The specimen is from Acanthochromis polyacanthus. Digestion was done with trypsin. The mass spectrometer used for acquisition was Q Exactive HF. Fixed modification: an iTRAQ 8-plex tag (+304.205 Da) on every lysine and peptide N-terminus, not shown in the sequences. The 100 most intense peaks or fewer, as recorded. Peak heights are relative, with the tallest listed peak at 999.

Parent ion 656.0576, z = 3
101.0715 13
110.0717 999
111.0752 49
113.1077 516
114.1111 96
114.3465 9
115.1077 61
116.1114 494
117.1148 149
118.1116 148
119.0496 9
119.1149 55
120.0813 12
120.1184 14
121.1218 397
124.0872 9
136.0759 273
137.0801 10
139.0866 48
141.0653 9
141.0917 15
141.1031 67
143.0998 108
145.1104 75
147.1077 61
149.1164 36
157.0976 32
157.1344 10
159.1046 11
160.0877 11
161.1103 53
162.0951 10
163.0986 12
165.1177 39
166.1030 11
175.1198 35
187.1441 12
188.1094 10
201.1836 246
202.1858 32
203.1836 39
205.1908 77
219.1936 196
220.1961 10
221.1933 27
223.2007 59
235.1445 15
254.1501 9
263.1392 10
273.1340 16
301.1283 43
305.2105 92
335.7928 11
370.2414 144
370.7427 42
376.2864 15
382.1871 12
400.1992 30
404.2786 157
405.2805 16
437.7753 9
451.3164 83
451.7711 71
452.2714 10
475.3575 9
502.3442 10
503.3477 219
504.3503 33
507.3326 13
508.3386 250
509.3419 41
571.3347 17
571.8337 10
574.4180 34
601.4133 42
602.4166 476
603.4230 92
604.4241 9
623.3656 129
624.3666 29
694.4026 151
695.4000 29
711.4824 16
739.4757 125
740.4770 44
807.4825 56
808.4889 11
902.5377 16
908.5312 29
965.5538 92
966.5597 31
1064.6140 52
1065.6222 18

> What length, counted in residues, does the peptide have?
13 residues long.

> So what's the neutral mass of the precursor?
1965.151 Da; that is (m/z − 1.00728) times 3.

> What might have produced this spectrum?
1. VVVHYVGTLADGK (99%)

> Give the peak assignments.
110.0717 Imm-H, 111.0752 Imm-H iso1, 113.1077 tag reporter, 114.1111 tag reporter, 115.1077 tag reporter, 116.1114 tag reporter, 117.1148 tag reporter, 118.1116 tag reporter, 119.1149 tag reporter, 120.1184 tag reporter, 121.1218 tag reporter, 136.0759 Imm-Y, 137.0801 Imm-Y iso1, 157.0976 internal VG, 235.1445 internal YV-28, 263.1392 internal YV, 273.1340 internal HY-28, 301.1283 internal HY, 305.2105 tag ion, 370.2414 b4^2, 370.7427 b4^2 iso1, 376.2864 a1, 400.1992 internal VHY, 404.2786 b1, 405.2805 b1 iso1, 451.3164 y1, 451.7711 b5^2, 452.2714 b5^2 iso1, 475.3575 a2, 503.3477 b2, 504.3503 b2 iso1, 508.3386 y2, 509.3419 y2 iso1, 571.3347 b8-18^2, 571.8337 b8-18^2 iso1, 574.4180 a3, 602.4166 b3, 603.4230 b3 iso1, 604.4241 b3 iso2, 623.3656 y3, 624.3666 y3 iso1, 694.4026 y4, 695.4000 y4 iso1, 711.4824 a4, 739.4757 b4, 740.4770 b4 iso1, 807.4825 y5, 808.4889 y5 iso1, 902.5377 b5, 908.5312 y6, 965.5538 y7, 966.5597 y7 iso1, 1064.6140 y8, 1065.6222 y8 iso1

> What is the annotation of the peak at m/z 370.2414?
m/z 370.2414 corresponds to b4^2, i.e. the first 4 residues (VVVH), charge 2+.

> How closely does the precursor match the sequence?
Using the theoretical m/z of 656.0576, one obtains an error of +0.1 ppm.

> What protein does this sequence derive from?
peptidylprolyl isomerase (A0A3Q1FX87), residues 53 to 65.

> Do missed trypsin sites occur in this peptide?
Zero missed sites.